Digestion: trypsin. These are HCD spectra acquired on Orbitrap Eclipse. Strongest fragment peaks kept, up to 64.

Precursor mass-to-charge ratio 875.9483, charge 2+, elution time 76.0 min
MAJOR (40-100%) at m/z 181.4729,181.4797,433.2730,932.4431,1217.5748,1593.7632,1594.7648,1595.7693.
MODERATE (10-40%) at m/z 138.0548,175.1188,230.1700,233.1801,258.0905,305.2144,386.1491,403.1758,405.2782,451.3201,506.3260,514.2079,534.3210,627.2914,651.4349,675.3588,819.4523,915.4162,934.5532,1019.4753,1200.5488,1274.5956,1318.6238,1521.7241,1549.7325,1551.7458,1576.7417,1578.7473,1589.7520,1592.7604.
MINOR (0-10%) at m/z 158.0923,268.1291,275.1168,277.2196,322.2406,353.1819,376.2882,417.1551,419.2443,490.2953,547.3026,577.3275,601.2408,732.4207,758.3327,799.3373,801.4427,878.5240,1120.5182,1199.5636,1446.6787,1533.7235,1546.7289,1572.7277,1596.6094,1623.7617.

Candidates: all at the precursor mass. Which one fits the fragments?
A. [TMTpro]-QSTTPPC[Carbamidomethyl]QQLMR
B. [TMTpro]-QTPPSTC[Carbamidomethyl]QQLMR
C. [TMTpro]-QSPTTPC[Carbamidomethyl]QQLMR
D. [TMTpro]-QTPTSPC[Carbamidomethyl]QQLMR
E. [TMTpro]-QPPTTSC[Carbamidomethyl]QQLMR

D. The b and y ion matches total 8 for A, 9 for B, 8 for C, 13 for D and 6 for E.

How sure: near certain
Explained peaks: 175.1188: y1, 419.2443: y3, 547.3026: y4, 675.3588: y5, 932.4431: y7, 1019.4753: y8, 1120.5182: y9, 1217.5748: y10, 1318.6238: y11, 433.2730: b1, 534.3210: b2, 732.4207: b4, 819.4523: b5, 158.0923: y1-NH3, 915.4162: y7-NH3, 1199.5636: y10-H2O, 1200.5488: y10-NH3, 801.4427: b5-H2O, 405.2782: a1, 506.3260: a2, 386.1491: internal-PC[Carbamidomethyl]Q, 417.1551: internal-C[Carbamidomethyl]QQ, 514.2079: internal-PC[Carbamidomethyl]QQ, 627.2914: internal-PC[Carbamidomethyl]QQL, 758.3327: internal-PC[Carbamidomethyl]QQLM, 305.2144: intact tag